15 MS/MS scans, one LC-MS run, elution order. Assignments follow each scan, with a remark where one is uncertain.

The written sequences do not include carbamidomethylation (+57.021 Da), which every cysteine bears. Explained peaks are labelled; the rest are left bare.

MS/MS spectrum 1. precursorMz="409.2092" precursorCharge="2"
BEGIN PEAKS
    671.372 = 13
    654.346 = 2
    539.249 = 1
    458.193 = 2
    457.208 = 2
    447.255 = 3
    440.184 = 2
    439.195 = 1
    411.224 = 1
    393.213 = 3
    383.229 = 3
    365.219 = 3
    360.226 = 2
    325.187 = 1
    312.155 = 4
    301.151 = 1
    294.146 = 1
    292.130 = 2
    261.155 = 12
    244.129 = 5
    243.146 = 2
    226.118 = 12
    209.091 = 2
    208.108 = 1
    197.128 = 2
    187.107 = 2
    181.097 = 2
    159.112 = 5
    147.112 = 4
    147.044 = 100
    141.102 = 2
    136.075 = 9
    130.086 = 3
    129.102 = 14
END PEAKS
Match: unidentified

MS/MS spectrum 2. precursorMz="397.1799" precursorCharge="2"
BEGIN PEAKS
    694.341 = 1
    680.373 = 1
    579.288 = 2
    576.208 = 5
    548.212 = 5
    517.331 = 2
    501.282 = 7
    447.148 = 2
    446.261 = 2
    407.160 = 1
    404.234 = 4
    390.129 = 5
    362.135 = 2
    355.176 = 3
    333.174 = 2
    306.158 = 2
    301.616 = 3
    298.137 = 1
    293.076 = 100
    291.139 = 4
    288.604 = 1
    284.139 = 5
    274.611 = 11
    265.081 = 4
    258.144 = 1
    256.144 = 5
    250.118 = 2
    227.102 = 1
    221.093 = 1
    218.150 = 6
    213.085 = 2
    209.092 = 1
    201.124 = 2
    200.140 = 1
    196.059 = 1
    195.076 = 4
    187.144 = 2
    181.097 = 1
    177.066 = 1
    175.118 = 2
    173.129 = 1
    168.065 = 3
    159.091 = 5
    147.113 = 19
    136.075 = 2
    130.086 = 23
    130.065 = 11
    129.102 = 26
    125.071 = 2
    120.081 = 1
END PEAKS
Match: no peptide assigned

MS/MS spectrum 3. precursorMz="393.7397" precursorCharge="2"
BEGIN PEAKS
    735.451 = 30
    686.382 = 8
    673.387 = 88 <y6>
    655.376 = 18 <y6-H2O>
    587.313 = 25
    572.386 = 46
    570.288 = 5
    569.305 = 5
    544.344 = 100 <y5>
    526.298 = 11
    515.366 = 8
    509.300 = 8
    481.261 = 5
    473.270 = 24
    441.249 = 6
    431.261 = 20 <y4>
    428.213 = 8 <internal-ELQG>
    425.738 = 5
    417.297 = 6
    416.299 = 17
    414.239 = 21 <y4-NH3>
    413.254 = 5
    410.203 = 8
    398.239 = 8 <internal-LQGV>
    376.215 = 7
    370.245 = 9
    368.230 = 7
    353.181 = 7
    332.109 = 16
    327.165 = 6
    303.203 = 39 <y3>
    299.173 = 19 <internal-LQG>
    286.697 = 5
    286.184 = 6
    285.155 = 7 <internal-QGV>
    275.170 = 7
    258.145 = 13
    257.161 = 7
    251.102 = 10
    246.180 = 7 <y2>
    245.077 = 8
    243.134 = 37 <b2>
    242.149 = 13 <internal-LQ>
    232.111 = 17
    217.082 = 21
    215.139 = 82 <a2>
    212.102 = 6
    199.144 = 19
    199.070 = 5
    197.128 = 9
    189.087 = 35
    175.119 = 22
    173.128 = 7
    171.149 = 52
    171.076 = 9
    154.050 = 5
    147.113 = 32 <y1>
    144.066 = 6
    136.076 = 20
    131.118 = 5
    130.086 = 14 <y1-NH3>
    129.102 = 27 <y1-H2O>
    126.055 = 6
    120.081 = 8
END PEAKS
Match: LELQGVK
ID confidence: 95%
Chemical formula: C35H63N9O11

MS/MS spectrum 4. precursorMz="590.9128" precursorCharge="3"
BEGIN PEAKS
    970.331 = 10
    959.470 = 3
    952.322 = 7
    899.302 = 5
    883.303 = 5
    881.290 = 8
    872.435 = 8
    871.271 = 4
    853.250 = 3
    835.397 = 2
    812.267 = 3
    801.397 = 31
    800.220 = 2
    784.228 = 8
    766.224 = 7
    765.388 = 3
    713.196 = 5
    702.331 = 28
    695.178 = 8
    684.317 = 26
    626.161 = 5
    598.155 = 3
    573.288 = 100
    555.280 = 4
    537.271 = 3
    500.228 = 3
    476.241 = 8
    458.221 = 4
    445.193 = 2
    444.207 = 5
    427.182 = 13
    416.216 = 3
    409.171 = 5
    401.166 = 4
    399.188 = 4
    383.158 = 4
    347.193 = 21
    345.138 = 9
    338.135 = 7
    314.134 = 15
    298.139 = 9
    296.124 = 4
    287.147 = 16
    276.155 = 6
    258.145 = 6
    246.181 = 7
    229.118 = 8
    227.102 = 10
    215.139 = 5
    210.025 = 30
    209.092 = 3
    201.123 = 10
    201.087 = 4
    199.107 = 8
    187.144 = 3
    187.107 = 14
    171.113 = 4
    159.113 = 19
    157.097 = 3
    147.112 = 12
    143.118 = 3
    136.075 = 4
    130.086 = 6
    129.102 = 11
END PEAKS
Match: no peptide assigned

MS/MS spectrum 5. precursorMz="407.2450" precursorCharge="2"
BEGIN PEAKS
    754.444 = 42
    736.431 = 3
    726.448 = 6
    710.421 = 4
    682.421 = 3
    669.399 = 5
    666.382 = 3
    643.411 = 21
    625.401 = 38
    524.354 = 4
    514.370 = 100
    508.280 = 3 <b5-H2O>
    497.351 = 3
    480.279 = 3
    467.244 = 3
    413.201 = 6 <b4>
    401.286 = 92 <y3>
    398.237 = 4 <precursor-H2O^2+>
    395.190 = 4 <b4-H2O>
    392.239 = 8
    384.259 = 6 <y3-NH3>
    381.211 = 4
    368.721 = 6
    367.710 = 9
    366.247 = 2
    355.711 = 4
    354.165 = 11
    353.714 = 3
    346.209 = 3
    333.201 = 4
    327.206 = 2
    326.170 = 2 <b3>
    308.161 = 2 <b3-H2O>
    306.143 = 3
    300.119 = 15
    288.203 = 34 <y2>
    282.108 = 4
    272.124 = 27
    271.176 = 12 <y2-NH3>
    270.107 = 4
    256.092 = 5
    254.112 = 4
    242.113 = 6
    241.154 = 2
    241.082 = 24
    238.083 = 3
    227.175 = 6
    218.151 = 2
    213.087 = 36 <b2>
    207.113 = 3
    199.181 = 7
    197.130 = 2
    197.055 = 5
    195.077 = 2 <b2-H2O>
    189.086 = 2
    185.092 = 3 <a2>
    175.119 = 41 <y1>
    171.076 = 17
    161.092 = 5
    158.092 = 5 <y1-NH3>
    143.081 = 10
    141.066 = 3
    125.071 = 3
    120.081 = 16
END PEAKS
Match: (pyro)-QTLSILR
ID confidence: 70%

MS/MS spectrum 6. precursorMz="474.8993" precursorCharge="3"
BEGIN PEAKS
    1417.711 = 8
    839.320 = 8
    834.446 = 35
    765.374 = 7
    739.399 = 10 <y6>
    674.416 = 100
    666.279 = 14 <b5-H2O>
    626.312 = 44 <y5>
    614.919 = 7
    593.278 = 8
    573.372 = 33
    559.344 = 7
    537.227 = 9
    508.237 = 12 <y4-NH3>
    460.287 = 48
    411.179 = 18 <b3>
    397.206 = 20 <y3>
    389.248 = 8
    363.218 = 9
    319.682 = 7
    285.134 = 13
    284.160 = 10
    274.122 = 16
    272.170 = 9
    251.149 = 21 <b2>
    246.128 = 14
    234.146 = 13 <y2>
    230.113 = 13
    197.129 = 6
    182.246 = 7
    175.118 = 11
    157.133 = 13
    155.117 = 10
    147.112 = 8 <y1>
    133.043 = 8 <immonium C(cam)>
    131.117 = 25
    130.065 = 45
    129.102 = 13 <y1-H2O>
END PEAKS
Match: LHCWSLTQYSK
ID confidence: 99%
Chemical formula: C64H95N17O18S

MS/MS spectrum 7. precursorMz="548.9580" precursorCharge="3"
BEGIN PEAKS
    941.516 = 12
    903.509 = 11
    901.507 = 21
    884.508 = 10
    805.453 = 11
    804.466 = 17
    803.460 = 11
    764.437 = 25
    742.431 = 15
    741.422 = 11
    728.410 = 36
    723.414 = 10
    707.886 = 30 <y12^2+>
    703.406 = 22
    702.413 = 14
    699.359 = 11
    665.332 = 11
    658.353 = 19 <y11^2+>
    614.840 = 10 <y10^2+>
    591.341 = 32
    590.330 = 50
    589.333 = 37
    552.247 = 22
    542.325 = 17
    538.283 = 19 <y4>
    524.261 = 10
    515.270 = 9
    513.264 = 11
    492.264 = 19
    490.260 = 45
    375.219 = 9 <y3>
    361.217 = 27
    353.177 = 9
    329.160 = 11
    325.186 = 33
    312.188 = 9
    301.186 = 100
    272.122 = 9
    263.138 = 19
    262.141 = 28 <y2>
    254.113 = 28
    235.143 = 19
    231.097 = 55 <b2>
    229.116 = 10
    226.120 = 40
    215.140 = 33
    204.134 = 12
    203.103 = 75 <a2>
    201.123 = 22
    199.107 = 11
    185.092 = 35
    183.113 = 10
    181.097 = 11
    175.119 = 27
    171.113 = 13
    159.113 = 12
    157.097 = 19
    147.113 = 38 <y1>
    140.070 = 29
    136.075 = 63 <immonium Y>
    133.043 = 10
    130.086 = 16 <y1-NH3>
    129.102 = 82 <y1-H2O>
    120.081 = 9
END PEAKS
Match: TEVSNNHVLIYLDK
ID confidence: 95%
Chemical formula: C73H117N19O24

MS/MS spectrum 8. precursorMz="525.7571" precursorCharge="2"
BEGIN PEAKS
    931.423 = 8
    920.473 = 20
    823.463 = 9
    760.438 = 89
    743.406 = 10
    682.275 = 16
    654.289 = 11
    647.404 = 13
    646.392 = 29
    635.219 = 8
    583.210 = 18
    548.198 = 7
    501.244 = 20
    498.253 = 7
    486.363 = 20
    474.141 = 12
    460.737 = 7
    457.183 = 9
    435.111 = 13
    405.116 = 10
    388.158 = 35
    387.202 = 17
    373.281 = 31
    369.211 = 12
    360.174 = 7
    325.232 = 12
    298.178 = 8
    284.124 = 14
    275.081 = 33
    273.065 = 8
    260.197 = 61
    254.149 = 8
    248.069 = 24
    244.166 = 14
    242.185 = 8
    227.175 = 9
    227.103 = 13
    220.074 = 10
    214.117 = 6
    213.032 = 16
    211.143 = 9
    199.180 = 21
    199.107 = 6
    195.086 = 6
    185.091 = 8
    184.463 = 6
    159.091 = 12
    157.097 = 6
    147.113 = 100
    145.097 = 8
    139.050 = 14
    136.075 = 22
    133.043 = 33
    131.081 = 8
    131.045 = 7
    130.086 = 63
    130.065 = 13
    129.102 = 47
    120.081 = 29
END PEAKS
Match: unknown

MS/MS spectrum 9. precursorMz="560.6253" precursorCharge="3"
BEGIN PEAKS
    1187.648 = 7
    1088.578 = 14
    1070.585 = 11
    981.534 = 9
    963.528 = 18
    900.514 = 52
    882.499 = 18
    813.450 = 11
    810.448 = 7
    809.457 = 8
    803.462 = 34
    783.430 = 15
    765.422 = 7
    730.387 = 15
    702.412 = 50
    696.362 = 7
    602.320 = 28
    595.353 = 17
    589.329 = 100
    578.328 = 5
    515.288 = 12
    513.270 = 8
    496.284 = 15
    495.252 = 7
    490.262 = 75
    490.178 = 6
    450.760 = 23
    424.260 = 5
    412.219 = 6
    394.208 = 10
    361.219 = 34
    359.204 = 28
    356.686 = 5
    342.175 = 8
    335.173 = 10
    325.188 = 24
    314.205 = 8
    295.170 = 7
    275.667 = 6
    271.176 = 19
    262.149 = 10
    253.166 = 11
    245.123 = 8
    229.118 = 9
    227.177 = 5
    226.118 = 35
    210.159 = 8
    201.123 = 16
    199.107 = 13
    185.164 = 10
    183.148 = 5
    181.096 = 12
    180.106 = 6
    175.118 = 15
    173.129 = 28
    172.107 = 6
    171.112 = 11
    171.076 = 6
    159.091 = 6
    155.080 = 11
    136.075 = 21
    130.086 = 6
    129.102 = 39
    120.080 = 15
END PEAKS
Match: unassigned

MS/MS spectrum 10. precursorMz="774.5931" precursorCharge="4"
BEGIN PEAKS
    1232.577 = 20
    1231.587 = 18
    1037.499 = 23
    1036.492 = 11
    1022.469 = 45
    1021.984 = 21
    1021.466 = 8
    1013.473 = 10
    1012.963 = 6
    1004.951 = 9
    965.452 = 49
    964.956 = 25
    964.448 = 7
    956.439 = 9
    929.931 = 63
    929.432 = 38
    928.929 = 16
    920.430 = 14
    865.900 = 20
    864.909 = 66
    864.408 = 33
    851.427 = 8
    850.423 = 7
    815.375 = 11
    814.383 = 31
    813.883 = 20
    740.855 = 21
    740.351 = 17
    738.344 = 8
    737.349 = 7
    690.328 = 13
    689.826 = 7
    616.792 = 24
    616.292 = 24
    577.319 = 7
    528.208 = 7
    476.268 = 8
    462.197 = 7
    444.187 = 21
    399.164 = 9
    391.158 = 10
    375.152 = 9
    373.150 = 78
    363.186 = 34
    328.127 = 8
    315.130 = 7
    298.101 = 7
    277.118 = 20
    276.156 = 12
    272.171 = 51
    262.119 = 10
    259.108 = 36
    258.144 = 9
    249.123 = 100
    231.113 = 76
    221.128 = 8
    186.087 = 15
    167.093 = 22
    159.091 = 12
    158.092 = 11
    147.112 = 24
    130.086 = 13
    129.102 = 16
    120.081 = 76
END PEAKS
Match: no confident match

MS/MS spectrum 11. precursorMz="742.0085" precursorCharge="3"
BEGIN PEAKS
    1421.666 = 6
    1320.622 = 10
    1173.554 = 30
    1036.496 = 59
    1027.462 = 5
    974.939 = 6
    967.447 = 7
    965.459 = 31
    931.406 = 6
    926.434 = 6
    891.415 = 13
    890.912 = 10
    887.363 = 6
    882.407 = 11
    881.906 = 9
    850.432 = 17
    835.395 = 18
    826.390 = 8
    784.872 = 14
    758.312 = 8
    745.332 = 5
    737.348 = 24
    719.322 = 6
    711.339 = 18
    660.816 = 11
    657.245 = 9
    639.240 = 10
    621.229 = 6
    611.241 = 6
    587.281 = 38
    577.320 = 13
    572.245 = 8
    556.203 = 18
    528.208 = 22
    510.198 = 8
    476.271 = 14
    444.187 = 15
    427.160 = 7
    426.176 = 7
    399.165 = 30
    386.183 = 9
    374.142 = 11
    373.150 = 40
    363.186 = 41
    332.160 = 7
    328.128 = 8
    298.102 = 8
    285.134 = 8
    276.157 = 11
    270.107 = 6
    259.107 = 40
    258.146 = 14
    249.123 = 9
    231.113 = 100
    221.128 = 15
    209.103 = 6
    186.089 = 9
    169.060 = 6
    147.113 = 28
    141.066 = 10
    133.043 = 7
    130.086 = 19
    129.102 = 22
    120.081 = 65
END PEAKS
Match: no peptide assigned

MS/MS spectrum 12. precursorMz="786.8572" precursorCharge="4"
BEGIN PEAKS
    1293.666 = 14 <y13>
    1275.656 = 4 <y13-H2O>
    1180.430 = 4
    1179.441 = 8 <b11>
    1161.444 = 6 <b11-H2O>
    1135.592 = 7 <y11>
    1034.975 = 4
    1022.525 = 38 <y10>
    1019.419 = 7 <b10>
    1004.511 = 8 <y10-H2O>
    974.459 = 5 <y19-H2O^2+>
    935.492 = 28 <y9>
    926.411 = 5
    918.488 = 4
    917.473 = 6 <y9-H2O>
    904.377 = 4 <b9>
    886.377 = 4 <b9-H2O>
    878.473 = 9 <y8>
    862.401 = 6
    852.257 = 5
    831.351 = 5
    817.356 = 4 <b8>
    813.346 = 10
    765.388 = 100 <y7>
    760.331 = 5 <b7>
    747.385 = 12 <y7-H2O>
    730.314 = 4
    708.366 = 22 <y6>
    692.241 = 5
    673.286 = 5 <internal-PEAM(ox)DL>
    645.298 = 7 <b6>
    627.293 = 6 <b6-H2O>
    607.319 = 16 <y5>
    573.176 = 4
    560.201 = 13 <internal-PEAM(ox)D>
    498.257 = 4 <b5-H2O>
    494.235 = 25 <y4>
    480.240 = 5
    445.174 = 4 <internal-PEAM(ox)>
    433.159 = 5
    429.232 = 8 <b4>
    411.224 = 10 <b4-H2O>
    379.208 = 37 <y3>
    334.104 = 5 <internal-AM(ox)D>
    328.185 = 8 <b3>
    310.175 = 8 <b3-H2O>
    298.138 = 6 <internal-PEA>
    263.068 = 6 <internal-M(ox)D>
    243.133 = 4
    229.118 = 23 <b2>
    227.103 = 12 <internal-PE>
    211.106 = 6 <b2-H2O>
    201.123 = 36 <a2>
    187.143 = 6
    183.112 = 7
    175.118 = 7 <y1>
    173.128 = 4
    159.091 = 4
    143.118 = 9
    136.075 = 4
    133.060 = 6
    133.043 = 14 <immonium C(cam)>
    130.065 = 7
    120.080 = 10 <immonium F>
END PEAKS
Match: EVVTSEDGSDCPEAM(ox)DLGTLSGIGTLDGFR
ID confidence: 99%
Chemical formula: C129H206N34O53S2

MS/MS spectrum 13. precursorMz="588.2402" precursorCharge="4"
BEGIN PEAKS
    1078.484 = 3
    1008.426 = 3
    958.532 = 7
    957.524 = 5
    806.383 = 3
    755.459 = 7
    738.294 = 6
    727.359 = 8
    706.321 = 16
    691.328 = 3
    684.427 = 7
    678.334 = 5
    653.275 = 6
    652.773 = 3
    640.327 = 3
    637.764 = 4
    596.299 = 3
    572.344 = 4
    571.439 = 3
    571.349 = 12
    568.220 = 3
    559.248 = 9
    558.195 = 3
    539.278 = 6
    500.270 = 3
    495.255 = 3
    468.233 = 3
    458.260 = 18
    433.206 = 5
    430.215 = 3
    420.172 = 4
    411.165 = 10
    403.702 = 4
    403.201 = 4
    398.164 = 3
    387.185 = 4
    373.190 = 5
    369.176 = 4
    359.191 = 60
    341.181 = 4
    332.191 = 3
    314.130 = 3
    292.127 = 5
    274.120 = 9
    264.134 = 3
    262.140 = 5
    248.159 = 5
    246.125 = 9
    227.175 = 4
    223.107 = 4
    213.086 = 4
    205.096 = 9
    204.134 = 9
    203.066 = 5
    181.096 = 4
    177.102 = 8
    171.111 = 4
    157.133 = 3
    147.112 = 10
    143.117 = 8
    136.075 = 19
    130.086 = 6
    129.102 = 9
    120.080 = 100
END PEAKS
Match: unknown
A peptide near this m/z would explain some peaks: CLVGEFVSDALLVPDK, charge 3, m/z 587.98; its peaks: y1 147.112, y2 262.140, b2 274.120, y3 359.191, b3 373.190, b4 430.215, y4 458.260, y5 571.349, y6 684.427, b6 706.321, y9 957.524, b10 1078.484

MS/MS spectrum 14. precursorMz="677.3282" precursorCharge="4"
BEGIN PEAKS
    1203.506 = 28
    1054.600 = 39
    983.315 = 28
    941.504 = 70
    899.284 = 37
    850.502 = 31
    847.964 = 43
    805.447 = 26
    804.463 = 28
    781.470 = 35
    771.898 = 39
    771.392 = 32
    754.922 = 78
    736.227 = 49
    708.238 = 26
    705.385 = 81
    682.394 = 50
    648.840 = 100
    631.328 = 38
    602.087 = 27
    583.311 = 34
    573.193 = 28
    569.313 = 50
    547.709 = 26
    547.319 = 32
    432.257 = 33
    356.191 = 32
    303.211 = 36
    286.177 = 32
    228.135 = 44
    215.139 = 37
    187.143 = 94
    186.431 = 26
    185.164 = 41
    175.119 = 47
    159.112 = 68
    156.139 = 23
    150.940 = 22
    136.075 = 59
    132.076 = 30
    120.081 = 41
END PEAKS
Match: no peptide assigned

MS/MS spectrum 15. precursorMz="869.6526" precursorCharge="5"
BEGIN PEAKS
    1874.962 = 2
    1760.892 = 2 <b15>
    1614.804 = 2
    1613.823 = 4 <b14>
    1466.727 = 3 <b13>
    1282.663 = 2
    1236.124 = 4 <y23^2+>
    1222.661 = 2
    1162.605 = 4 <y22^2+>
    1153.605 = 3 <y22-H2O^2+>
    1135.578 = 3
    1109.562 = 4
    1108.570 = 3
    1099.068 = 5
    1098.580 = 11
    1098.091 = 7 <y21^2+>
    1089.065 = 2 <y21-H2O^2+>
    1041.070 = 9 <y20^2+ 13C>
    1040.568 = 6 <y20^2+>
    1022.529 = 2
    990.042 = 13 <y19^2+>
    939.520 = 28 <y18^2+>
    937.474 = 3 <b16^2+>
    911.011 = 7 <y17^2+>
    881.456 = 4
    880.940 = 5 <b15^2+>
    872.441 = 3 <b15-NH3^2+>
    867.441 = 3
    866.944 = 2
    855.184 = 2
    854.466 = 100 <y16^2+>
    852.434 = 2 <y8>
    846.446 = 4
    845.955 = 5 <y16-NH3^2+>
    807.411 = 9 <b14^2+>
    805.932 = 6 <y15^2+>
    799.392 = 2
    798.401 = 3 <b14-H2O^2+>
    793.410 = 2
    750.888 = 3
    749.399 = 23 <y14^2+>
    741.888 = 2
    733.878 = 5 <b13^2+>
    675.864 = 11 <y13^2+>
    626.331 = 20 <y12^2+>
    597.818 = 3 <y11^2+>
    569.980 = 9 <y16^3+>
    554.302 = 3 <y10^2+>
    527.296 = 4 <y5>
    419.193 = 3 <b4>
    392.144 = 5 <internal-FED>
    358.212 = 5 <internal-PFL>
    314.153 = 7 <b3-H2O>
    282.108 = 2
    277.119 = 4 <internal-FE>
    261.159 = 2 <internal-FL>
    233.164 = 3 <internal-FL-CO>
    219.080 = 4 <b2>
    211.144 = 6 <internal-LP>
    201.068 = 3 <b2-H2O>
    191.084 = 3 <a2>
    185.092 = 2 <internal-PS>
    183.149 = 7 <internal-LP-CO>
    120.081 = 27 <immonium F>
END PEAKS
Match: MSLSSFSVNRPFLFFIFEDTTGLPLFVGSVRNPNPSAPR
ID confidence: 99%
Chemical formula: C201H303N51O55S

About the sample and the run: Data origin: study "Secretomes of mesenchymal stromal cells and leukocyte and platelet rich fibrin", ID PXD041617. The biological material was derived from Homo sapiens. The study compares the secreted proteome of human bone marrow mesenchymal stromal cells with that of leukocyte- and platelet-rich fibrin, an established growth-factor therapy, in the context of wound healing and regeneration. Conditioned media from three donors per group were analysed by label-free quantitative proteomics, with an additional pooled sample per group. Conditioned media (48 h supplement-free culture or L-PRF), 3 kDa ultrafiltration, BCA assay, 10 µg protein trypsin digested; 0.5 µg peptides on Ultimate 3000 nano-LC with Orbitrap Exploris 480, label-free quantitation. Recorded for this sample: material: L-PRF conditioned medium; extract: conditioned medium, 3 kDa ultrafiltration. The digest was prepared with trypsin. For these spectra the fragmentation method was HCD.